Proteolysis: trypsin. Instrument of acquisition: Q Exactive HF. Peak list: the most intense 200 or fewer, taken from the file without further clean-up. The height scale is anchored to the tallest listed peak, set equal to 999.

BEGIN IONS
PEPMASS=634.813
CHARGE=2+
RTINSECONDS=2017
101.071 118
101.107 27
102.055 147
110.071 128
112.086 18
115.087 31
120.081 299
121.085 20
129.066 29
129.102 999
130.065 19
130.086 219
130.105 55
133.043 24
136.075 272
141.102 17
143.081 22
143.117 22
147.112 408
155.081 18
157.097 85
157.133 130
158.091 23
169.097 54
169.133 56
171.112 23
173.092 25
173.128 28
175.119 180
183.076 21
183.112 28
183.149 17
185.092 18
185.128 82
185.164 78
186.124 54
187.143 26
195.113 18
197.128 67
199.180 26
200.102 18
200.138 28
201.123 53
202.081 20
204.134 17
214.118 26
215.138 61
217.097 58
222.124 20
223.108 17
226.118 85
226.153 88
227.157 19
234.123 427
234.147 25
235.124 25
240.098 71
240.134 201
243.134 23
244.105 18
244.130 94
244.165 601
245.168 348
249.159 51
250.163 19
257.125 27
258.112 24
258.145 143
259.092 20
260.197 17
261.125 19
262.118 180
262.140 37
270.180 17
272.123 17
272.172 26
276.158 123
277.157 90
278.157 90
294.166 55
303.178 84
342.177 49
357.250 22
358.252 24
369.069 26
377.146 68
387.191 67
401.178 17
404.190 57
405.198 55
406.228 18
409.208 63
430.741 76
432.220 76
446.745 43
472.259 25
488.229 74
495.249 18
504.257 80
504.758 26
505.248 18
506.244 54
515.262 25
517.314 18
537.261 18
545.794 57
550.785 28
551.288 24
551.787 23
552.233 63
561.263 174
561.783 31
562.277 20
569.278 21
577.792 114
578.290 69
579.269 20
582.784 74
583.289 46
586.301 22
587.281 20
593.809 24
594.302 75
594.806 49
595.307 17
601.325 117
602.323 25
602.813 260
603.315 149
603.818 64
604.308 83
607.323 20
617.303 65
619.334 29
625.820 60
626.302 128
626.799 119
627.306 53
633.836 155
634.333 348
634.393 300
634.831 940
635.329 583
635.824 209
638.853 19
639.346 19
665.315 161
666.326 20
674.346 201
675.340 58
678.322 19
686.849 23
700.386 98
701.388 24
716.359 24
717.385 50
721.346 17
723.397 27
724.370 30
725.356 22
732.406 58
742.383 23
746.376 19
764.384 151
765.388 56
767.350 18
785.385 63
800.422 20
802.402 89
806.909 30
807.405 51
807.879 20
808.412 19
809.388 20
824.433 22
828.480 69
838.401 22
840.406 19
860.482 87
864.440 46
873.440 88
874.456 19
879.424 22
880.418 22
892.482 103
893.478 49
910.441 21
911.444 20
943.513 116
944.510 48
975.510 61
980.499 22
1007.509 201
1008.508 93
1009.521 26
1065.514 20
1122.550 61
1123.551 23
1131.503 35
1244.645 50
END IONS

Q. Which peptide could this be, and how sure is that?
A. NFDKVLM(+15.99)EEK
How sure: 0.99

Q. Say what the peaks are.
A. 129.102 is y1-H2O; 234.123 is a2; 147.112 is y1; 120.081 is imm. F; 602.813 is precursor-CH4SO^2; 130.086 is y1-NH3; 1007.509 is y8; 262.118 is b2; 665.315 is y5; 764.384 is y6; 603.315 is precursor-CH4SO^2 iso1; 102.055 is imm. E; 258.145 is y2-H2O; 626.302 is precursor-NH3^2; 276.158 is y2; 626.799 is precursor-NH3^2 iso1; 943.513 is y8-CH4SO; 577.792 is y9^2; 892.482 is y7; 700.386 is y6-CH4SO; 1008.508 is y8 iso1; 604.308 is b5; 504.257 is y8^2; 488.229 is b8-H2O^2; 578.290 is y9^2 iso1; 828.480 is y7-CH4SO; 377.146 is b3; 387.191 is y3-H2O; 603.818 is precursor-CH4SO^2 iso2; 552.233 is y4; 545.794 is y9-CH4SO^2; 765.388 is y6 iso1; 130.105 is y1-H2O iso1; 627.306 is precursor-NH3^2 iso2; 717.385 is b6; 893.478 is y7 iso1; 944.510 is y8-CH4SO iso1; 446.745 is y7^2; 101.107 is imm. K; 504.758 is y8^2 iso1; 235.124 is a2 iso1; 472.259 is y8-CH4SO^2; 701.388 is y6-CH4SO iso1; 586.301 is b5-H2O; 569.278 is y9-NH3^2; 587.281 is b5-NH3; 121.085 is imm. F iso1; 746.376 is y6-H2O; 244.105 is b2-H2O; 495.249 is y8-H2O^2

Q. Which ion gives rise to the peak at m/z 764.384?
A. It is y6 at m/z 764.384: the last 6 residues (VLMEEK), charge 1+.

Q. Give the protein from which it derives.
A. Myosin heavy chain, non-muscle (A0A7M7PWB7), residues 1463 to 1472; the same sequence is also encoded elsewhere (other genes: 3).

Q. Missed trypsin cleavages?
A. 1 missed: after K4.